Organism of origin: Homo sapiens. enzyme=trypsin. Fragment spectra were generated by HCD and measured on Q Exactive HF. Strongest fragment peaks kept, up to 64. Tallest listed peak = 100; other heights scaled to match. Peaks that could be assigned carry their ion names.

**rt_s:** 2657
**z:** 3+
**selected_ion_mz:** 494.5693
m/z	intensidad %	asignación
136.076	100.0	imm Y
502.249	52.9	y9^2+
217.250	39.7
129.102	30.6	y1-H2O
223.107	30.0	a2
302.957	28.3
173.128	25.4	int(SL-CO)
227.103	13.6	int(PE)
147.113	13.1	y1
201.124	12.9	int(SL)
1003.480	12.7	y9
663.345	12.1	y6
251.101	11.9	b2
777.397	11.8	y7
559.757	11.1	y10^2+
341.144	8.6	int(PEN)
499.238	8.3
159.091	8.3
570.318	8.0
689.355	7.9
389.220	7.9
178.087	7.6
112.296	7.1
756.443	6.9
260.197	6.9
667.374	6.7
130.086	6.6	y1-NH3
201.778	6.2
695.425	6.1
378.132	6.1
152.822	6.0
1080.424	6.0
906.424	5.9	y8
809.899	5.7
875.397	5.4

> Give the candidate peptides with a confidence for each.
YSLDPENPTKSCK, 0.99

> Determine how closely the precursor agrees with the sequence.
The mass error is -0.5 ppm, as the calculated m/z is 494.5695.